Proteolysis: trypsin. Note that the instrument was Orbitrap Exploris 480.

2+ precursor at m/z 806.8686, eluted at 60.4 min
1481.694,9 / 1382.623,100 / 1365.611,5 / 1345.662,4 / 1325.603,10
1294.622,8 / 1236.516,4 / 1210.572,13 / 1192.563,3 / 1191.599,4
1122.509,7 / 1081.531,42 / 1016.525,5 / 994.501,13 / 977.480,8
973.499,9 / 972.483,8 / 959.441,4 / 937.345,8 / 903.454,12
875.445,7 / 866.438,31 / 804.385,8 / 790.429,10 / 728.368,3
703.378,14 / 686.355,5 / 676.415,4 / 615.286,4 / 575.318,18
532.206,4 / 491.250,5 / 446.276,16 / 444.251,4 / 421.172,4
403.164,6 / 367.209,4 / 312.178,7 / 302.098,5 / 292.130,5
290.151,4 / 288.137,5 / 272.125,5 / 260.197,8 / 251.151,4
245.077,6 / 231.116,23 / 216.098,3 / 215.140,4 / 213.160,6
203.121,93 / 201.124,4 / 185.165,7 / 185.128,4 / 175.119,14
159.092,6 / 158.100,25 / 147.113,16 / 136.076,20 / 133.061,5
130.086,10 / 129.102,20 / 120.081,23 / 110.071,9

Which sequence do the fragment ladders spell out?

Neutral mass 1611.723 Da (precursor m/z 806.8686, 2+).

Reading from the C-terminal end, the y series starts at water plus a proton (19.018):
y1 147.113: +128.095 = K
y2 260.197: +113.084 = L/I
y3 446.276: +186.079 = W
y4 575.318: +129.042 = E
y5 703.378: +128.060 = Q
y6 866.438: +163.060 = Y
y7 994.501: +128.063 = Q
y8 1081.531: +87.030 = S
y9 1210.572: +129.041 = E
y10 1325.603: +115.031 = D
y11 1382.623: +57.020 = G
y12 1481.694: +99.071 = V
What is left from the last y ion to MH+: 131.04 = M

b ions: N-terminus first, starting mass one proton (1.007):
b2 231.116: +230.109 = possibly E + T, or M + V
b3 288.137: +57.021 = G
b4 403.164: +115.027 = D
b5 532.206: +129.042 = E

The peptide that matches is MVGDESQYQEWLK, with a calculated mass of 1611.724 Da. Telling L from I takes more than these masses.

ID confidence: very strong, 99%
Peak assignments: {"y1": 147.113, "y2": 260.197, "y3": 446.276, "y4": 575.318, "y5": 703.378, "y6": 866.438, "y7": 994.501, "y8": 1081.531, "y9": 1210.572, "y10": 1325.603, "y11": 1382.623, "y12": 1481.694, "b2": 231.116, "b3": 288.137, "b4": 403.164, "b5": 532.206, "y1-18": 129.102, "y1-17": 130.086, "y5-17": 686.355, "y7-17": 977.480, "y9-18": 1192.563, "a2": 203.121, "int(SQ)": 216.098, "int(DE)": 245.077, "int(VGD)": 272.125, "int(QY)": 292.130, "int(GDE)": 302.098, "int(YQE)": 421.172, "imm. Y": 136.076, "imm. W": 159.092}